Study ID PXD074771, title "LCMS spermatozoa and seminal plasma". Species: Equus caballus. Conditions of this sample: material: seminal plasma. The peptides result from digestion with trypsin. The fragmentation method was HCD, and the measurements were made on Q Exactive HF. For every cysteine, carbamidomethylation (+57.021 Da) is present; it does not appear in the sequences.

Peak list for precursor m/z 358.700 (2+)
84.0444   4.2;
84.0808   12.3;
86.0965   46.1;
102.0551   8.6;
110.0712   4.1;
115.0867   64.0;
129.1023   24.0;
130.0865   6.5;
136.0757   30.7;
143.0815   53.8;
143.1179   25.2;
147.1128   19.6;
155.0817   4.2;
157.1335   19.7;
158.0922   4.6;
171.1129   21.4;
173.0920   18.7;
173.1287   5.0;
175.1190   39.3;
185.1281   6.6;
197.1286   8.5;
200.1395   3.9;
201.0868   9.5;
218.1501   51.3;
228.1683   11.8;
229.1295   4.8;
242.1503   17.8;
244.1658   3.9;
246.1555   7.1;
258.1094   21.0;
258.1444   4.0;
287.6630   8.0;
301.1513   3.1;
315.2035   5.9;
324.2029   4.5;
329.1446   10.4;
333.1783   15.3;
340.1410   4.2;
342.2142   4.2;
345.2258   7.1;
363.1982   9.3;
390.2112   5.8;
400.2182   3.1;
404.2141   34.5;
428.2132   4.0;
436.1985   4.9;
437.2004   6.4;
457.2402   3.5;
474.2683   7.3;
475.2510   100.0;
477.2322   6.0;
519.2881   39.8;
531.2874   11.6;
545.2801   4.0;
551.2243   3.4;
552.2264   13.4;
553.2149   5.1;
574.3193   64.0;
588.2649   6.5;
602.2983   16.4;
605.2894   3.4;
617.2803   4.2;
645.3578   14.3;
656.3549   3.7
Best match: AAVAADAK [firm, 99%]
PTMs: none; Molecular formula: C30H53N9O11; Calculated monoisotopic mass: 715.3865 Da; Intensity explained: 57%; Bonds covered: 7 of 7; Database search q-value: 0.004; Measured neutral mass: 715.385 Da; Stretches of unproven order: none
Identified fragments:
- y5, 475.2510
- a2, 115.0867
- y6, 574.3193
- b2, 143.0815
- y2, 218.1501
- y4, 404.2141
- internal AV-28, 143.1179
- y1-18, 129.1023
- internal AV, 171.1129
- internal AAD, 258.1094
- y1, 147.1128
- b3, 242.1503
- y3, 333.1783
- y7, 645.3578
- imm. K-17, 84.0808
- internal AADA, 329.1446
- y6^2+, 287.6630
- y1-17, 130.0865
- y2-18, 200.1395
- y5-18, 457.2402